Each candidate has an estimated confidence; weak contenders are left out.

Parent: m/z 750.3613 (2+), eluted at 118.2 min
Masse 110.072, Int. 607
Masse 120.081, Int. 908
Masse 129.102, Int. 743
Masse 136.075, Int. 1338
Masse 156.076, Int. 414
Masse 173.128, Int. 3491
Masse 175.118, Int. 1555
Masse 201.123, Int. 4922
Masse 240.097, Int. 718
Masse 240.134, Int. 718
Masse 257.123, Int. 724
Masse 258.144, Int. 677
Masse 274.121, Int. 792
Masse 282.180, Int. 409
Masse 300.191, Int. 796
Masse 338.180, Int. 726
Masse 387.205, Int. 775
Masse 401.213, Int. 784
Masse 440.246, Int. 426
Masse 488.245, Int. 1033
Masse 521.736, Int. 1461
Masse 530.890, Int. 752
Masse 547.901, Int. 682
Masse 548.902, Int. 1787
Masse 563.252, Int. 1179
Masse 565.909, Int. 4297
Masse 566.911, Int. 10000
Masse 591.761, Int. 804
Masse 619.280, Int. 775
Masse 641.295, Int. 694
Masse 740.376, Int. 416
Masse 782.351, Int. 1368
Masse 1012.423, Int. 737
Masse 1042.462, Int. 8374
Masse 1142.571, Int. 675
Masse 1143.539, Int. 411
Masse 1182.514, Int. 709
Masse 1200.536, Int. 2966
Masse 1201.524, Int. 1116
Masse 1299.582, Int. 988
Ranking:
- SLVGTPYYMSPER	99%
PTMs: none | Chemical formula: C67H102N16O21S | Calculated mass: 1498.7126 Da | Precursor error: -3.0 ppm | Observed mass: 1498.708 Da | Residues the ladder does not order: S1-L2, G4-T5, P6-Y7, P11-E12
Fragment ions: 136.075: immonium Y; 173.128: a2; 175.118: y1; 201.123: b2; 240.134: internal VGT-H2O; 258.144: internal VGT; 282.180: b3-H2O; 300.191: b3; 401.213: y3; 440.246: b5-H2O; 488.245: y4; 521.736: y8²⁺; 563.252: y9-H2O²⁺; 591.761: y10-H2O²⁺; 619.280: y5; 641.295: y11-H2O²⁺; 782.351: y6; 1042.462: y8; 1182.514: y10-H2O; 1200.536: y10

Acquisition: The sample analysed here came from Homo sapiens. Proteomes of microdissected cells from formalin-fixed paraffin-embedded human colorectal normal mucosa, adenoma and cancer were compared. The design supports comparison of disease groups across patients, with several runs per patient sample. Sample conditions: material: colorectal tissue, microdissected cells (FFPE); clinical group: normal mucosa. Fragmented by HCD.